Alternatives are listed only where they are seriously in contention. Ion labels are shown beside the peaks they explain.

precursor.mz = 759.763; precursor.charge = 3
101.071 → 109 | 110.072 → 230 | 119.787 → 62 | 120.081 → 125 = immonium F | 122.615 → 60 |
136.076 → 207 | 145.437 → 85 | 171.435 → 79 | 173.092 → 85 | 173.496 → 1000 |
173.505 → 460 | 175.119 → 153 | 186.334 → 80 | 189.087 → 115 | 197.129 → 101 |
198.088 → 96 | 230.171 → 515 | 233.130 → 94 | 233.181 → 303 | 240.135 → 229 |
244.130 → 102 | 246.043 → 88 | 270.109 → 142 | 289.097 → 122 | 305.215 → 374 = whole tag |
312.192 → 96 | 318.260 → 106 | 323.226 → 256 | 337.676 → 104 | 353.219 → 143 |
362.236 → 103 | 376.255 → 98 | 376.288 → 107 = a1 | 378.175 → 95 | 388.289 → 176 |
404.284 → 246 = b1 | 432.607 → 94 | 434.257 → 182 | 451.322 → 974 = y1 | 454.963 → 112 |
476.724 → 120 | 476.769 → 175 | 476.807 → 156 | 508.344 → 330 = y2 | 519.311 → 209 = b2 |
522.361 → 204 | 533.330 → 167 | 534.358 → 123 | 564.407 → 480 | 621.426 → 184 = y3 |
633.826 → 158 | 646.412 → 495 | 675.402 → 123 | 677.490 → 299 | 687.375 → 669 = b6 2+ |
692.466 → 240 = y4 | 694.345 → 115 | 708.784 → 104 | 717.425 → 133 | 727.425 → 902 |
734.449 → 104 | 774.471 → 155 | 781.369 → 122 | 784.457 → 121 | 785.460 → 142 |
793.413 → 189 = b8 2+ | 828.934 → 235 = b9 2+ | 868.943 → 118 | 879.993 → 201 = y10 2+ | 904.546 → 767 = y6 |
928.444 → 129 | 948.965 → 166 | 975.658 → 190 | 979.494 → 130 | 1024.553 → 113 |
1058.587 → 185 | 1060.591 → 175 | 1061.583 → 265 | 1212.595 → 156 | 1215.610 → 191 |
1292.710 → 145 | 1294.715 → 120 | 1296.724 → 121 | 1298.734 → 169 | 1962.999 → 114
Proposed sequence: (+304.21)-VDFC(+57.02)K(+304.21)DPDAIGK(+304.21) - 0.99
Formula: C83[13C]21H168N18[15N]6O29S
Calculated monoisotopic mass: 2276.2656 Da
Explained intensity: 27%
Cleavages seen: 7 of 11
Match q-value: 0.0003
Species: Mus musculus
Measured neutral mass: 2276.267 Da
Residues whose order the peaks leave open: F3-D6, P7-D8

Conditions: Source species: Mus musculus. Proteins were subjected to digestion with trypsin. Acquired on Orbitrap Fusion with HCD.